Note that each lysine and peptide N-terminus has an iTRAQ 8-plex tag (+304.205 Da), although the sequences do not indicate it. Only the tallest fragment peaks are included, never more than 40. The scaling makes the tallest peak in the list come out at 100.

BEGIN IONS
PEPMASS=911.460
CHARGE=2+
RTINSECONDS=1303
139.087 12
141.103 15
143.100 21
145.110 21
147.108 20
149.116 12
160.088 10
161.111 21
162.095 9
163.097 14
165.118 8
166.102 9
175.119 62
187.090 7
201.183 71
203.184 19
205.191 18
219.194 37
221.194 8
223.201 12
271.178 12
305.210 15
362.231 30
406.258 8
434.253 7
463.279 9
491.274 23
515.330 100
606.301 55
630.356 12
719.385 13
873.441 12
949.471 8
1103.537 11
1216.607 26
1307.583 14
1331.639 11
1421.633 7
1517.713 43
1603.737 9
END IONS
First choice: GEDLTENEDGGIIR
Confidence in the match: 99%
Competing matches: none found
PTMs: only the fixed ones
Molecular formula: C68[13C]7H124N21[15N]O30
Share of listed intensity explained: 56%
Bond coverage: 9 of 13
Precursor neutral mass: 1820.905 Da
Stretches of unproven order: T5-E6, N7-E8
Assignments:
m/z 175.119: y1 +R
m/z 515.330: y5
m/z 630.356: y6 +D
m/z 873.441: y8 +NE
m/z 1103.537: y10 +TE
m/z 1216.607: y11 +L
m/z 1331.639: y12 +D
m/z 362.231: b1 +G
m/z 491.274: b2 +E
m/z 606.301: b3 +D
m/z 719.385: b4 +L
m/z 949.471: b6 +TE
m/z 1307.583: b9 +NED
m/z 1421.633: b11 +GG
m/z 271.178: y2-17
m/z 1517.713: b12-17
m/z 463.279: a2
m/z 305.210: whole tag

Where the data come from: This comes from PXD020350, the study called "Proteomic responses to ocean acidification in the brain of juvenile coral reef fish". Species of origin: Acanthochromis polyacanthus. Recorded for this sample: material: whole brain; time: juvenile, 5 weeks old; extract: protein, tryptic peptides, SCX fractionated; mixed channels: control and elevated CO2 (short-term, long-term, inter-generational) for sensitive and tolerant parental phenotypes. Proteolytic enzyme: trypsin. MS/MS acquired on Q Exactive HF.